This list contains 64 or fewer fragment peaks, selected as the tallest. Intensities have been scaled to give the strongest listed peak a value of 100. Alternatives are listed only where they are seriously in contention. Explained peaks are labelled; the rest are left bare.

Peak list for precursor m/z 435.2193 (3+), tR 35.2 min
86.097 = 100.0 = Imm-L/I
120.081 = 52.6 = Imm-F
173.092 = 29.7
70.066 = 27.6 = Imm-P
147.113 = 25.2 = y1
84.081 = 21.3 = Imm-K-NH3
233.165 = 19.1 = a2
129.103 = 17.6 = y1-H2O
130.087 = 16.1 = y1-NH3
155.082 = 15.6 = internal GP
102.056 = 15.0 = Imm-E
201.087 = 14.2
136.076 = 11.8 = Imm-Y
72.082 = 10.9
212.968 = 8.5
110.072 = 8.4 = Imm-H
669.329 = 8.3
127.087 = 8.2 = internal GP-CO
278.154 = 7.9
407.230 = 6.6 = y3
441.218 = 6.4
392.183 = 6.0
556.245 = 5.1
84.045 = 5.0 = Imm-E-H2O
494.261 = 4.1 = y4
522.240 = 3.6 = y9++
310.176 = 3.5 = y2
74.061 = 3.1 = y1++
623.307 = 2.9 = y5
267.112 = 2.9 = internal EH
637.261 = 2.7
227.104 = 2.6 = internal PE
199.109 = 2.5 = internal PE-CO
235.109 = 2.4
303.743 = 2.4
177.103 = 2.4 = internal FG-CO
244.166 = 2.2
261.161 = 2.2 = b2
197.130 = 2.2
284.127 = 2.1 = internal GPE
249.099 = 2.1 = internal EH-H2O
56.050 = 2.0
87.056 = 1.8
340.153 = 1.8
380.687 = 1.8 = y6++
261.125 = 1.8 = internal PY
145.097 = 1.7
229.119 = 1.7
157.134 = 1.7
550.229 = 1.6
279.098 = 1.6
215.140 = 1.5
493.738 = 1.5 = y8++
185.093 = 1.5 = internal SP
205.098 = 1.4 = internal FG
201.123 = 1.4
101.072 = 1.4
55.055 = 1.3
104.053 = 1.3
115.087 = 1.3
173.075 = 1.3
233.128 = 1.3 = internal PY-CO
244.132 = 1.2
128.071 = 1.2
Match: LFGPEHESPYK (good, 90%)
Elemental formula: C61H86N14O18
Theoretical neutral mass: 1302.6245 Da
From protein: Histidine--tRNA ligase (hisS, A0ABN9YIN2)
Position in protein: 109-119
Measured neutral mass: 1302.636 Da
Order not shown by the fragments: L1-F2, P4-E5

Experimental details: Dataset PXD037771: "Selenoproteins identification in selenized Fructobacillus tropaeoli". Sample: Fructobacillus tropaeoli. Cell-free extract separated by SEC (Superdex 200) with ICP-MS detection of Se; main peak collected, reduced (DTT), alkylated (iodoacetamide), trypsin digested on filter; nanoLC C18 90 min gradient, Q Exactive HF MS/MS. Sample conditions: strain: CRL 2034; material: cell-free extract; medium: MRSf; time: 24 h growth; extract: size-exclusion chromatography selenium peak fraction, trypsin digest. Proteolysis was carried out with trypsin. MS/MS on Q Exactive HF, fragmentation by HCD.